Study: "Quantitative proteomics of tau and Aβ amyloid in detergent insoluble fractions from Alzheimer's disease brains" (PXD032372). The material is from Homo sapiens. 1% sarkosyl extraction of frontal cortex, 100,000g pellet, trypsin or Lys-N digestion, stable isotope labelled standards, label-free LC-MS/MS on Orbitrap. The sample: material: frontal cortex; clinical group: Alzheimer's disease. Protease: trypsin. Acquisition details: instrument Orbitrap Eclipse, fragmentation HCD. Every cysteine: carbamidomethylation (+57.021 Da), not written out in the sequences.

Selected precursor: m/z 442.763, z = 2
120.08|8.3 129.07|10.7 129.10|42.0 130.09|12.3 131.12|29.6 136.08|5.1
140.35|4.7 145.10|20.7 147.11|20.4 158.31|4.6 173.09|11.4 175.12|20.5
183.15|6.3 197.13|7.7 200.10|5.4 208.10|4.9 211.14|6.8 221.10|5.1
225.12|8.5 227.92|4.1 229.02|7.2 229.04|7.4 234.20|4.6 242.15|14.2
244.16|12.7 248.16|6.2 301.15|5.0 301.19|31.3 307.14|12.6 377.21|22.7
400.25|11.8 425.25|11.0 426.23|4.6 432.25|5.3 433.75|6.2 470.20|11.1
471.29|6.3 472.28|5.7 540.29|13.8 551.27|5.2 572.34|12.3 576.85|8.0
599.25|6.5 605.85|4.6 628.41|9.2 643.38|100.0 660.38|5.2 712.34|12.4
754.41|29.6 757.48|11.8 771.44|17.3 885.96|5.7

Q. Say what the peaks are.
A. 643.38 (y_7) | 129.10 (y_1-H2O) | 301.19 (y_3) | 754.41 (y_8-NH3) | 377.21 (y_8-H2O^2+) | 145.10 (internal AT-CO) | 147.11 (y_1) | 771.44 (y_8) | 242.15 (b_2) | 244.16 (y_2) | 130.09 (y_1-NH3) | 572.34 (y_6) | 400.25 (y_4) | 173.09 (internal AT) | 225.12 (b_2-NH3) | 471.29 (y_5) | 433.75 (prec-H2O^2+) | 301.15 (internal QAT)

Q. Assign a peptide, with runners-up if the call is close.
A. LQATAVGPK (very high)

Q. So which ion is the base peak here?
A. The signal at m/z 643.38 is annotated y_7: the last 7 residues (ATAVGPK), charge 1+.

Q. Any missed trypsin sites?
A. No missed sites.